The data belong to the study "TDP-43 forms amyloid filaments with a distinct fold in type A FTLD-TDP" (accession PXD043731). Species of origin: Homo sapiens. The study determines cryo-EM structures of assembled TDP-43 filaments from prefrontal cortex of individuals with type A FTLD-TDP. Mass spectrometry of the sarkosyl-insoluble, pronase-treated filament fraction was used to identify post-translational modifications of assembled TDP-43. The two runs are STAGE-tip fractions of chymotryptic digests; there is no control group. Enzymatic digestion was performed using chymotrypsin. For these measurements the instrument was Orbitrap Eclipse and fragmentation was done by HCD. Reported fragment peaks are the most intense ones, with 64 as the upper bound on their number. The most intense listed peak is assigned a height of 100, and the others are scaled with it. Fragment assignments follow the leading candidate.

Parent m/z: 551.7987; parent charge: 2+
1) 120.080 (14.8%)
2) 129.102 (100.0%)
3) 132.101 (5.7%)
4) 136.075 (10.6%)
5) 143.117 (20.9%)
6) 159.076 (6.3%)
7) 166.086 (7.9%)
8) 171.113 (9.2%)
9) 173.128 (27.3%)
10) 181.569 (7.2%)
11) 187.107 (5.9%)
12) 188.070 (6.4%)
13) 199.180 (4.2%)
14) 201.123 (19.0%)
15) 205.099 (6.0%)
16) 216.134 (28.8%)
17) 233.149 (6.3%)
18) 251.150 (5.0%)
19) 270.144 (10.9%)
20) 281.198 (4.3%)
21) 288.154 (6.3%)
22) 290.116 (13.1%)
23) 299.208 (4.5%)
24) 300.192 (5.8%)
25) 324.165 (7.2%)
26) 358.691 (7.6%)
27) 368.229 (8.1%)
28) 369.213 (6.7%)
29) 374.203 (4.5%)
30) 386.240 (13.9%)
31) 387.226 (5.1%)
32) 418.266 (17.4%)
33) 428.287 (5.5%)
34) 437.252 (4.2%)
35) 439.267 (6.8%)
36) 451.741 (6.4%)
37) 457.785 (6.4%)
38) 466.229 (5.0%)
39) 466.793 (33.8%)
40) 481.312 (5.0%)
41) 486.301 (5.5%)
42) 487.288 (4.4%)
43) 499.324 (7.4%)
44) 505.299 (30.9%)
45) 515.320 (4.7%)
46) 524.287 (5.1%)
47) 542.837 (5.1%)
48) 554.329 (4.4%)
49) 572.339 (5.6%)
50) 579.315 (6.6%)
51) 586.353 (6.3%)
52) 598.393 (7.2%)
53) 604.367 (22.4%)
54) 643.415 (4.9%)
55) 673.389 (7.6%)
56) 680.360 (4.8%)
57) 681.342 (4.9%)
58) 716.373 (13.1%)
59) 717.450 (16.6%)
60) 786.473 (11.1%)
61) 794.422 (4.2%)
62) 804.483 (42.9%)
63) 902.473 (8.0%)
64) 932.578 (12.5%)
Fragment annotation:
mz,ion
166.086,y1 +F
466.229,y4 +DKG
579.315,y5 +I
716.373,y6 +H
358.691,y6(2+)
902.473,y8 +SV
451.741,y8(2+)
201.123,b2 +SL
288.154,b3 +S
387.226,b4 +V
524.287,b5 +H
205.099,y2-H2O
270.144,b3-H2O
369.213,b4-H2O
173.128,a2
300.192,internal-LSV
324.165,internal-SVH
437.252,internal-LSVH
120.080,Imm-F
Top candidate: SLSVHIDKGF (very strong, 99%)
PTMs: none
Theoretical neutral mass: 1101.5819 Da
Error: +0.9 ppm
Share of listed intensity explained: 24%
Cleavages seen: 6 of 9
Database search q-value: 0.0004
Source protein: Alpha-1-syntrophin (SNTA1, Q13424)
Specificity: one end was not made by the enzyme
Stretches of unproven order: S1-L2, D7-G9